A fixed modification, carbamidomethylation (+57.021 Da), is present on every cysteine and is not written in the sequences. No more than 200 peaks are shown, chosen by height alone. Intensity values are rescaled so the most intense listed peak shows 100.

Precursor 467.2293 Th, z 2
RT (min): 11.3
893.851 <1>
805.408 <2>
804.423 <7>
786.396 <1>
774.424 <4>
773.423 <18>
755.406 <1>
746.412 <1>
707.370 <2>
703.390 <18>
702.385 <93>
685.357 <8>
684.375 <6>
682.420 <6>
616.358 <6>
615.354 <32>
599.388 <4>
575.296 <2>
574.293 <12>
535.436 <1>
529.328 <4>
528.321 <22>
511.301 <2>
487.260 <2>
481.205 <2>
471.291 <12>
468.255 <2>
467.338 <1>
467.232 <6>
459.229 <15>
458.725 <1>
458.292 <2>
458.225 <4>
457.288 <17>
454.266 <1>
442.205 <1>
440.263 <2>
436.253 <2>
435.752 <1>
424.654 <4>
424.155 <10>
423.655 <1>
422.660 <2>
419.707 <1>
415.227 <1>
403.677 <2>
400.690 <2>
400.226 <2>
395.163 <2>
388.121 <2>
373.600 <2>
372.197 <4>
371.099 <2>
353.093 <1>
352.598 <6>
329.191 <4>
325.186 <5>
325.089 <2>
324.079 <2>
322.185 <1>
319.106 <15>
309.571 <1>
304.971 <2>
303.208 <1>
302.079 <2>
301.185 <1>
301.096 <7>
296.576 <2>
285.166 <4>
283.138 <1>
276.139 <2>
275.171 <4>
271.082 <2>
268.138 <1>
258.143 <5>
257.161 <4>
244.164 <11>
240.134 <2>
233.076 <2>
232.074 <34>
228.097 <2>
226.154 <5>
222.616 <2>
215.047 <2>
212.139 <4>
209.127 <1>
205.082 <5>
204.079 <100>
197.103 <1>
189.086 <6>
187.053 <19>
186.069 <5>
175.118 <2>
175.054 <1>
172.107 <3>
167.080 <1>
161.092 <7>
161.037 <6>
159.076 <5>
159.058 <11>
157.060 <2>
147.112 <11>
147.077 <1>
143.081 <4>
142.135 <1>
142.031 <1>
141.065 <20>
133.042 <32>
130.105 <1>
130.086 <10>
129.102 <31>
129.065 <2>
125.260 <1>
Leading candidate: CASSAGRPK
Estimated probability: 0.99
Chemical formula: C36H64N14O13S
Calculated monoisotopic mass: 932.4498 Da
Precursor mass error: -6.2 ppm
Explained intensity: 69%
From protein: Inactive C-alpha-formylglycine-generating enzyme 2 (Sumf2, Q8BPG6)
Position in protein: 297-305
Precursor neutral mass: 932.444 Da
Order not shown by the fragments: G6-R7
Identified fragments: internal AG at 129.065, y1-H2O at 129.102, y1-NH3 at 130.086, y1-H2O 13C at 130.105, a1 at 133.042, internal AS-H2O at 141.065, y1 at 147.112, internal AS at 159.076, a2 at 204.079, a2 13C at 205.082, y2-H2O at 226.154, b2 at 232.074, b2 13C at 233.076, y2 at 244.164, internal AGR at 285.166, b3-H2O at 301.096, b3 at 319.106, internal SAGR at 372.197, y4-NH3 at 440.263, y4 at 457.288, prec-H2O^2 at 458.225, y4 13C at 458.292, prec-H2O^2 13C at 458.725, prec^2 at 467.232, y5-NH3 at 511.301, y5 at 528.321, y5 13C at 529.328, y6 at 615.354, y6 13C at 616.358, y7-H2O at 684.375, y7-NH3 at 685.357, y7 at 702.385, y7 13C at 703.390, y8-H2O at 755.406, y8 at 773.423, y8 13C at 774.424

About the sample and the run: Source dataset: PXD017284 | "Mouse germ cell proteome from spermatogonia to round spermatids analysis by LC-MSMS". The sample is from Mus musculus. The digest was prepared with trypsin. Fragment spectra were generated by HCD and measured on Q Exactive HF.